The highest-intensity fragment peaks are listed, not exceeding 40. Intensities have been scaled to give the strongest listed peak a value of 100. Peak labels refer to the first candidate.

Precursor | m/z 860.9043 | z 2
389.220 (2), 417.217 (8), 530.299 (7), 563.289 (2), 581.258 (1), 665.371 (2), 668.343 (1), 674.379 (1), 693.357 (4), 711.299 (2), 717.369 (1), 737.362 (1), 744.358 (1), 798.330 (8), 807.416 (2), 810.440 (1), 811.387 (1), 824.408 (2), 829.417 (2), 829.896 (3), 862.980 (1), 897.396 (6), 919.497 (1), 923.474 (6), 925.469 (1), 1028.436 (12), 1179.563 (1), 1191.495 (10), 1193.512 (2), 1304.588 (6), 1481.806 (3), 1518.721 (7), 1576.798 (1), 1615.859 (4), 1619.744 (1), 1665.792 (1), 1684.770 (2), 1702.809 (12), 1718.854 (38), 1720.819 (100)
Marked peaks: y7 (711.299) | y8 +S (798.330) | y9 +V (897.396) | y10 +M (1028.436) | y11 +Y (1191.495) | y12 +L (1304.588) | y13 +K[hydroxyisobutyryl] (1518.721) | b3 +MAK[hydroxyisobutyryl] (417.217) | b4 +L (530.299) | b5 +Y (693.357) | b6 +M (824.408) | b7 +V (923.474) | a3 (389.220) | a5 (665.371)
Top candidate: MAK[hydroxyisobutyryl]LYMVSDASGSM[Oxidation]K
Assignment confidence: probable
Other possibilities: none close
Modified residues: hydroxyisobutyrylation on K3 and oxidation on M14
Formula: C72H121N17O25S3
Calculated mass: 1719.7882 Da
Bonds covered: 7 of 14
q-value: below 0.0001
Protein: Scinderin (Scin, Q60604)
Location: 248-262
Stretches of unproven order: M1-A2, D9-K15

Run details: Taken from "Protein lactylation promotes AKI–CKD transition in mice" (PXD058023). Taxonomy: Mus musculus. Experimental condition: material: kidney. Protease used: trypsin. Mass spectrometer used: timsTOF Pro. The software merged each recognised isotope cluster into one peak at charge 1.